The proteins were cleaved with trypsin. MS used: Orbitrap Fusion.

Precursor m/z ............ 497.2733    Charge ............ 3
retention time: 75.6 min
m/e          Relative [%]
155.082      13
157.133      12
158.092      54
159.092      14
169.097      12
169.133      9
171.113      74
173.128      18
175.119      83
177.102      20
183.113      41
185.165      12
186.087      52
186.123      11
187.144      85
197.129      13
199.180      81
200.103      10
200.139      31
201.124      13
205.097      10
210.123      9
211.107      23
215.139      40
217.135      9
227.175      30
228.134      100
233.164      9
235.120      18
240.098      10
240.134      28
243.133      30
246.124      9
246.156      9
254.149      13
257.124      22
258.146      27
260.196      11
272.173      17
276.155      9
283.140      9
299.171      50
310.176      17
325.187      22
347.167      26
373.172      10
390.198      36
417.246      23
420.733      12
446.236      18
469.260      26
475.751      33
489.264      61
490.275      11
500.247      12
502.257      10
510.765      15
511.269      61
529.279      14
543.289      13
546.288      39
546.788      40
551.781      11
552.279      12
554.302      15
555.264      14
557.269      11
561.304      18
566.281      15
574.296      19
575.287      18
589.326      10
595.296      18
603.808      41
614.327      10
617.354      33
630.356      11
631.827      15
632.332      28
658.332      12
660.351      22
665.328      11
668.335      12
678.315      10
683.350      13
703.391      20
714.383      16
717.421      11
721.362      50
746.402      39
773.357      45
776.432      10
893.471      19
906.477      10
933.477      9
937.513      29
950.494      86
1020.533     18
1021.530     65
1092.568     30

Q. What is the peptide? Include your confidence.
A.
  GILNAAGFEKVNEK (confidence 0.99)

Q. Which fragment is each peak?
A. 171.113 is b2 | 200.103 is internal AAG | 257.124 is internal NAA | 258.146 is y2-H2O | 276.155 is y2 | 299.171 is internal LNA | 373.172 is y3-NH3 | 390.198 is y3 | 475.751 is y8^2+ | 489.264 is y4 | 511.269 is y9^2+ | 546.788 is y10^2+ | 595.296 is y11-NH3^2+ | 603.808 is y11^2+ | 660.351 is y12^2+ | 746.402 is y6 | 893.471 is y7 | 950.494 is y8 | 1021.530 is y9 | 1092.568 is y10

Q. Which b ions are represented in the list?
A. b2.

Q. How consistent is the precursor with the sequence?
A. The deviation from the calculated m/z of 497.2718 is +3.0 ppm.

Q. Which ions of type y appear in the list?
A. y2, y3, y4, y6, y7, y8, y9, y10, y11 and y12.

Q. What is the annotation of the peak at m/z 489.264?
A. m/z 489.264 is labelled y4, which refers to the last 4 residues (VNEK), charge 1+.